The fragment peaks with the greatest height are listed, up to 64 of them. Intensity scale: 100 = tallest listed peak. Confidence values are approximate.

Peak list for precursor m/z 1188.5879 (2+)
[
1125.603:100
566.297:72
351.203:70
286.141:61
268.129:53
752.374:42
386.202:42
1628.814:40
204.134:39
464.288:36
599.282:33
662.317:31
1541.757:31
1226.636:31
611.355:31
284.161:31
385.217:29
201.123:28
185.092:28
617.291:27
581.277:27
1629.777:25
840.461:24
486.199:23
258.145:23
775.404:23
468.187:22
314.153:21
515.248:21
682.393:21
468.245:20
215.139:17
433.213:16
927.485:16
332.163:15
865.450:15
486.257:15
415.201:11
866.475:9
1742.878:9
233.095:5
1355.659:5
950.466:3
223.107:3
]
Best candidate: TTTLSMLSGEETPTSGTAFIFGK
Est. probability: 99%
Elemental formula: C104H166N24O37S; Theoretical neutral mass: 2375.1566 Da; Error: +1.9 ppm; Bonds covered: 10 of 22; Measured neutral mass: 2375.161 Da
Fragment ions:
1125.603,y11
351.203,y3
286.141,b3-H2O
204.134,y2
464.288,y4
1541.757,y15
1226.636,y12
611.355,y5
201.123,internal LS
185.092,b2-H2O
617.291,b6-H2O
840.461,y8
258.145,internal LSG
314.153,internal LSM-H2O
515.248,internal PTSGTA
682.393,y6
215.139,internal TL
433.213,internal TLSM
927.485,y9
332.163,internal LSM
486.257,b5-H2O

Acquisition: The origin of the sample is Arabidopsis thaliana. The study sought candidate interactors of post-Golgi Rab GTPases in Arabidopsis roots. GFP-tagged RAB-A5c, RAB-A2a and RAB-G3f were pulled down with anti-GFP beads from crosslinked microsomes, with untagged wild-type Col-0 plants as control, about three replicates per line. Interactor lists were ranked by comparing the proteomes. Sample details: strain: Col-0; material: roots; treatment: naphthyl acetic acid; dose: 5 µM; time: 3 days after treatment (17 days growth); medium: 0.3x Murashige and Skoog, 1% sucrose, liquid; extract: anti-GFP co-immunoprecipitation of crosslinked microsomes. Protein cleavage by trypsin. Instrument used: Q Exactive.